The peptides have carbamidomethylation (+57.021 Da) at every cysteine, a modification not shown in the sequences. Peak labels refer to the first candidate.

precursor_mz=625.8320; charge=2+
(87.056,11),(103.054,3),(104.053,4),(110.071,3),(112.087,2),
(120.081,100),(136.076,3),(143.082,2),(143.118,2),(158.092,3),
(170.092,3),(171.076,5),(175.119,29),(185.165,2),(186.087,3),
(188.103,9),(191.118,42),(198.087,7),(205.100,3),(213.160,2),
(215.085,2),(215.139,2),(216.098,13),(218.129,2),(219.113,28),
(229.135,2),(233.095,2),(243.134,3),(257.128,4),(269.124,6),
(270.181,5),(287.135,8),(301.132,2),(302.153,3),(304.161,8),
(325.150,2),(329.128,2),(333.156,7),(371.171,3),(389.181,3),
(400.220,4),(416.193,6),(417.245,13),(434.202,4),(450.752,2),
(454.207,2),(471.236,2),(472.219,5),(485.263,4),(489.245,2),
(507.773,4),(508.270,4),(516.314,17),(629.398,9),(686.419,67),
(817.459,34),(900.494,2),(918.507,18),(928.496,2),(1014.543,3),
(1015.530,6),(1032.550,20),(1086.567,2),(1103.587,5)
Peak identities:
  87.06 Imm-N
  104.05 Imm-M
  112.09 Imm-R-17
  120.08 Imm-F
  158.09 y1-17
  175.12 y1
  185.17 int. LV-28
  186.09 int. AN
  188.10 int. NT-28
  191.12 a2
  198.09 int. NT-18
  205.10 int. TM-28
  213.16 int. LV
  215.09 int. TM-18
  215.14 int. IE-28
  216.10 int. NT
  219.11 b2
  233.10 int. TM
  243.13 int. IE
  270.18 int. GLV
  287.14 y2-17
  302.15 int. MGL
  304.16 y2
  333.16 b3
  400.22 y3-17
  416.19 b4-18
  417.25 y3
  434.20 b4
  450.75 y8-18(2+)
  507.77 y9-18(2+)
  508.27 y9-17(2+)
  516.31 y4
  629.40 y5
  686.42 y6
  817.46 y7
  900.49 y8-18
  918.51 y8
  1014.54 y9-18
  1015.53 y9-17
  1032.55 y9
  1086.57 y10-17
  1103.59 y10
Top hit: FANTMGLVIER
Probability: 99%
Modifications: none
Calculated mass: 1249.6489 Da
Mass error: +0.4 ppm
Matched intensity: 89%
Cleavages seen: 10 of 10
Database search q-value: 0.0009
Protein's organism: Mus musculus
Observed mass: 1249.649 Da
Order taken from the database: none

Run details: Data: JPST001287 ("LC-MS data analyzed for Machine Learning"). Sample source (organism): Mus musculus. The sample: strain: C57BL/6; material: liver; health: healthy adult male; extract: tryptic and Lys-C peptides; mix: light and heavy dimethyl-labelled liver digest 1:1. For digestion, trypsin was used. MS used: Q Exactive.